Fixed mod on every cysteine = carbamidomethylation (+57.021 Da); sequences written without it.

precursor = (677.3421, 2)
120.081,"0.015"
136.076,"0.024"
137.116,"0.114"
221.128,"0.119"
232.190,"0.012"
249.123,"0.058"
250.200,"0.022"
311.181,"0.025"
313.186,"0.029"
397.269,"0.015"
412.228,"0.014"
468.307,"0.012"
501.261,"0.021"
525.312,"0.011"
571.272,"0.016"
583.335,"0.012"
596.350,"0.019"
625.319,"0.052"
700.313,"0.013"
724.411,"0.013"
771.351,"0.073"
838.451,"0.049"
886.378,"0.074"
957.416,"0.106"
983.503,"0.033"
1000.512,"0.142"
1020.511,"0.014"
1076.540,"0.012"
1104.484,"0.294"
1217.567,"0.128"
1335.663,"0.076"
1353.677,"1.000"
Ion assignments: 120.08 -> imm(F), 232.19 -> b2-H2O, 250.20 -> b2, 313.19 -> y2, 397.27 -> b3, 468.31 -> b4, 571.27 -> y4, 583.34 -> b5, 700.31 -> y5, 771.35 -> y6, 886.38 -> y7, 957.42 -> y8, 1104.48 -> y9, 1217.57 -> y10, 1353.68 -> precursor
Candidate sequences:
1) K(+8)LFADAEEEQR(+10) - 0.99
Formula: C45[13C]12H90N10[15N]6O21; Explained intensity: 70%; From protein: Vesicle-fusing ATPase (NSF, P46459); Measured neutral mass: 1352.670 Da

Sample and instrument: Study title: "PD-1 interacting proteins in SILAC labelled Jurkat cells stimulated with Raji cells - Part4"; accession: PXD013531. This one is from Homo sapiens. Conditions of this sample: strain: Jurkat T cells with heavy-labelled Raji B cells; material: PD-1-OST affinity-purified complexes from cell lysate; extract: Strep-Tactin affinity purification. Protease used: trypsin. Spectrometer: Orbitrap Fusion Lumos. These are deconvoluted peaks, so an ion of higher charge, the precursor included, can appear at its 1+ m/z.